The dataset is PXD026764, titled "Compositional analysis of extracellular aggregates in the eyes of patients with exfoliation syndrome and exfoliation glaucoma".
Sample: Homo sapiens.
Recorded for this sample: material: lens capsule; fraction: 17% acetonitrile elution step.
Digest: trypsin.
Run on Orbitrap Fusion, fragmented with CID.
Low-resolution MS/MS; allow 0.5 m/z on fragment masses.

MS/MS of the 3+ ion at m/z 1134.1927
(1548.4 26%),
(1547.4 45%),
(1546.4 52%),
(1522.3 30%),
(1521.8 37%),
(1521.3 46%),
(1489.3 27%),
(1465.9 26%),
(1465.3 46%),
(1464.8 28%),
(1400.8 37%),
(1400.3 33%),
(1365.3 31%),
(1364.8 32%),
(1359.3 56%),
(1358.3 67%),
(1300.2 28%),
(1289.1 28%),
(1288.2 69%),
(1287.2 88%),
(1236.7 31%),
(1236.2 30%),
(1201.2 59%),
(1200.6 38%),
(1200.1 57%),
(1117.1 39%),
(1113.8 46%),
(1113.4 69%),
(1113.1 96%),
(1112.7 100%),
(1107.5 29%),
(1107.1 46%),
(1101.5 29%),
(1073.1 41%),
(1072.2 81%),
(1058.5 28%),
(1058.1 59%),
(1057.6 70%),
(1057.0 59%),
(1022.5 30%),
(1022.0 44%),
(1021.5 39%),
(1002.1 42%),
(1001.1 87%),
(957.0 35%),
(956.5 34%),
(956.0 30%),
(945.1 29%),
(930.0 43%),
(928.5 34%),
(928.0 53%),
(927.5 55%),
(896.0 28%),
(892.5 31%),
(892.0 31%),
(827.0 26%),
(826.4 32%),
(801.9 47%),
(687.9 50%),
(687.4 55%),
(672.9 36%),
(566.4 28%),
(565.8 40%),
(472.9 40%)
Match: (tmt)-K(tmt)QDDADQDMM(ox)MAGMASQAAQEAEINAR (possible) or (tmt)-K(tmt)QDDADQDM(ox)MMAGMASQAAQEAEINAR (possible) or (tmt)-K(tmt)QDDADQDMMM(ox)AGMASQAAQEAEINAR (unlikely)
Same sequence; the site is what is uncertain.
From protein: Laminin subunit gamma-1 (LAMC1, P11047) | Protein positions: 1478-1504
Peaks accounted for, assuming the first: y4 at 472.9 | b6++ at 566.4 | y6 at 672.9 | y7 at 801.9 | b10++ at 827.0 | b11++ at 892.0 | y8 at 930.0 | b4 at 945.1 | b13++ at 956.5 | y9 at 1001.1 | y9 isotope at 1002.1 | b14++ at 1022.0 | b15++ at 1057.6 | y10 at 1072.2 | y10 isotope at 1073.1 | b18++ at 1200.6 | b19++ at 1236.2 | y12 at 1287.2 | y12 isotope at 1288.2 | b20++ at 1300.2 | y13 at 1358.3 | y13 isotope at 1359.3 | b21++ at 1364.8 | b22++ at 1400.3 | b23++ at 1464.8 | y14 at 1489.3 | b24++ at 1521.3 | y15 at 1546.4 | y15 isotope at 1547.4